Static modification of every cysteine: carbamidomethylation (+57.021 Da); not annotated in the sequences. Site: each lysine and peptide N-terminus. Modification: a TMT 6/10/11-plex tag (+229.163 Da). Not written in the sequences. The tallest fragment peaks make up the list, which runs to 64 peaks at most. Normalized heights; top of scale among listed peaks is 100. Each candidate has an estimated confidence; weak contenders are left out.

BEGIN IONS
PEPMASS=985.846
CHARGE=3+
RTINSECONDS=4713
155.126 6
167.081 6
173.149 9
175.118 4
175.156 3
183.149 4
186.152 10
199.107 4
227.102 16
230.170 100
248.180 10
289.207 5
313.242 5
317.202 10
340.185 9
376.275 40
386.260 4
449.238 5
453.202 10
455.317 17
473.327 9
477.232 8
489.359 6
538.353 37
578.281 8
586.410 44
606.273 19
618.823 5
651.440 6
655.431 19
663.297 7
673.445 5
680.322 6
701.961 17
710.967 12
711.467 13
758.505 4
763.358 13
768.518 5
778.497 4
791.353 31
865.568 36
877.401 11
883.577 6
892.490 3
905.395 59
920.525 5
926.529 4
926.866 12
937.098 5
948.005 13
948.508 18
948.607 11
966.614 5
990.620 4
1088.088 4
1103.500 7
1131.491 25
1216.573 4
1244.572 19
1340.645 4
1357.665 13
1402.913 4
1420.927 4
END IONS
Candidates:
* SCEGQNPELLPKT[Phospho]PIS[Phospho]PLK | 99%
Modifications: phosphorylation on T13 and phosphorylation on S16
Chemical formula: C116[13C]12H216N27[15N]3O42P2S
Bond coverage: 12 of 18
Order not shown by the fragments: P7-E8, P11-S16
Explained peaks: 376.275: y1 | 489.359: y2 | 586.410: y3 | 317.202: b1 | 477.232: b2 | 606.273: b3 | 663.297: b4 | 791.353: b5 | 905.395: b6 | 1131.491: b8 | 1244.572: b9 | 1357.665: b10 | 655.431: y4-H3PO4 | 768.518: y5-H3PO4 | 865.568: y6-H3PO4 | 948.005: b13-H3PO4++ | 289.207: a1 | 449.238: a2 | 578.281: a3 | 763.358: a5 | 877.401: a6 | 1103.500: a8 | 1216.573: a9 | 199.107: internal PE-CO | 227.102: internal PE | 340.185: internal PEL | 455.317: internal PK | 230.170: whole tag | 948.508: b13-H3PO4++ iso1

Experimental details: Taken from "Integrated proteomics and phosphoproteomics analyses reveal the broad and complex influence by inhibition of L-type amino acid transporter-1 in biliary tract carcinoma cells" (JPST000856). The sample analysed here came from Homo sapiens. Recorded for this sample: strain: HuCCT1; material: biliary tract cancer cells; extract: IMAC phosphopeptide enrichment. Digestion of the proteins employed trypsin. Acquisition was done on Q Exactive.